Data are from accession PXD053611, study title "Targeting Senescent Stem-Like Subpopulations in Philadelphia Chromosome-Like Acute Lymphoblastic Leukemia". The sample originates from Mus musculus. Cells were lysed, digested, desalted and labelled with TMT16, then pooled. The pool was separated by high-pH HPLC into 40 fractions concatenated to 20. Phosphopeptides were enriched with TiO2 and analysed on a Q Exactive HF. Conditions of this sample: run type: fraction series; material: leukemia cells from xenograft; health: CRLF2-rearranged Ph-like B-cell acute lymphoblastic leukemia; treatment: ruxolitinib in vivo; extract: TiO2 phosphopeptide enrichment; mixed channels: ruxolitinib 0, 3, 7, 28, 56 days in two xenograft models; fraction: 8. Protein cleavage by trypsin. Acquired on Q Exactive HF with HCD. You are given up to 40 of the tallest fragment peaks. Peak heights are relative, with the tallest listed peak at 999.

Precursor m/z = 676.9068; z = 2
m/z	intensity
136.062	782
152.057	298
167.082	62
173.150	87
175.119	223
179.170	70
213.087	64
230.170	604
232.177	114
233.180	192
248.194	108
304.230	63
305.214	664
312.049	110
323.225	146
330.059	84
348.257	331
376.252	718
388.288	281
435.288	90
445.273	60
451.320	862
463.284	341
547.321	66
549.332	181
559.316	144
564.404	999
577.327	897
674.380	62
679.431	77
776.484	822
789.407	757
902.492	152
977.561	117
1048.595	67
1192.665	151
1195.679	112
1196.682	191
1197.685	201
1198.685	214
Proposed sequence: (+304.21)-ASNPDLK(+304.21)
How sure: 0.99
Elemental formula: C47[13C]14H103N11[15N]4O18; Calculated monoisotopic mass: 1351.7957 Da; Precursor error: +2.5 ppm; Intensity explained: 63%; Cleavages seen: 6 of 6; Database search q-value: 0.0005; Protein match: SWI/SNF-related matrix-associated actin-dependent regulator of chromatin subfamily E member 1 (Smarce1, O54941); Species: Mus musculus; Stretches of unproven order: none
Fragment annotation:
- internal PD, 213.09
- whole tag, 305.21
- a1, 348.26
- b1, 376.25
- a2, 435.29
- b2-H2O, 445.27
- y1, 451.32
- b2, 463.28
- a3, 549.33
- b3-H2O, 559.32
- y2, 564.40
- b3, 577.33
- b4, 674.38
- y3, 679.43
- y4, 776.48
- b5, 789.41
- b6, 902.49
- y6, 977.56